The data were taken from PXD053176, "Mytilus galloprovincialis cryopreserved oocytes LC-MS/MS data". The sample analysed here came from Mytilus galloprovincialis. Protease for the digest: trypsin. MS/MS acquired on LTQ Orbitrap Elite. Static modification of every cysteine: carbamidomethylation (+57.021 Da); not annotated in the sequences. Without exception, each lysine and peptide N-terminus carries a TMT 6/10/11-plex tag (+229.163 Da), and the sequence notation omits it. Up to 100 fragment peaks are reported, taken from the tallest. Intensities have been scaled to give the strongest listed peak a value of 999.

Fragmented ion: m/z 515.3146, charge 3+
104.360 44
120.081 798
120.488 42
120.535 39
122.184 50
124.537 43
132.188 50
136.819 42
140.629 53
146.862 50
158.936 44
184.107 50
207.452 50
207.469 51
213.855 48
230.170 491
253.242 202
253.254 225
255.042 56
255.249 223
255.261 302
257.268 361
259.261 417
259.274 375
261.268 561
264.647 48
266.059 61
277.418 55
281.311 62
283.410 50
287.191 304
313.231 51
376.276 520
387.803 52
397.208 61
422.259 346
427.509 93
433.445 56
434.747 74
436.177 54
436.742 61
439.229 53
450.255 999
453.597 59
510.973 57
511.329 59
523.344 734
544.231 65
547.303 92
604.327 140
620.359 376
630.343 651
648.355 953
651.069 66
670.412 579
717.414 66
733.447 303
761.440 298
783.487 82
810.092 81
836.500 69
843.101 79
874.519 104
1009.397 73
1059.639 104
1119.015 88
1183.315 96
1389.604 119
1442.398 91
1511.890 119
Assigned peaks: 376.276 (y1); 523.344 (y2); 670.412 (y3); 287.191 (b1); 450.255 (b2); 547.303 (b3); 648.355 (b4); 761.440 (b5); 874.519 (b6); 630.343 (b4-H2O); 422.259 (a2); 620.359 (a4); 733.447 (a5); 120.081 (imm(F)); 230.170 (whole tag)
Candidate: GYPTLLFFK (99%)
PTMs: only the fixed ones
Elemental formula: C72[13C]8H120N12[15N]2O16
Explained intensity: 57%
Bonds covered: 8 of 8
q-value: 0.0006
Species: Mytilus galloprovincialis
Observed mass: 1542.922 Da
Residues whose order the peaks leave open: none